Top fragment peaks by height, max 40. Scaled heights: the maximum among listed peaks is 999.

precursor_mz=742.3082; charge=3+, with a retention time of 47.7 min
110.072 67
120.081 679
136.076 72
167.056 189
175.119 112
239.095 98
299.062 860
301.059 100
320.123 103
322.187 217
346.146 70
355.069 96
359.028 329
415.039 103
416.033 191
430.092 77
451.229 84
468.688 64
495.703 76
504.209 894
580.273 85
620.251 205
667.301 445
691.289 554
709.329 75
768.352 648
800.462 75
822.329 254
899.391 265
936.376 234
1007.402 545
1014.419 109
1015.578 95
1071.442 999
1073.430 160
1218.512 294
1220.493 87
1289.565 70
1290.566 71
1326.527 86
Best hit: HSFTM[Oxidation]AMNAFGDMTSEEFR (0.99)
Error: +0.2 ppm
Matched intensity: 71%
Cleavages seen: 14 of 18
Protein: Procathepsin L (CTSL, P07711)
Position in protein: 71-89
Species: Homo sapiens
Observed mass: 2223.903 Da
Order not shown by the fragments: H1-M5
Annotation:
110.072 67 imm(H)
120.081 679 imm(F)
136.076 72 none
167.056 189 none
175.119 112 y1
239.095 98 none
299.062 860 none
301.059 100 none
320.123 103 int(FGD)
322.187 217 y2
346.146 70 b6^2
355.069 96 none
359.028 329 none
415.039 103 none
416.033 191 none
430.092 77 none
451.229 84 y3
468.688 64 b8^2
495.703 76 none
504.209 894 b9^2
580.273 85 y4
620.251 205 b5
667.301 445 y5
691.289 554 b6
709.329 75 none
768.352 648 y6
800.462 75 none
822.329 254 b7
899.391 265 y7
936.376 234 b8
1007.402 545 b9
1014.419 109 y8
1015.578 95 none
1071.442 999 y9
1073.430 160 none
1218.512 294 y10
1220.493 87 none
1289.565 70 none
1290.566 71 none
1326.527 86 b12

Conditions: The sample analysed here came from Homo sapiens. Enzyme used for proteolysis: trypsin. The fragments were produced by HCD.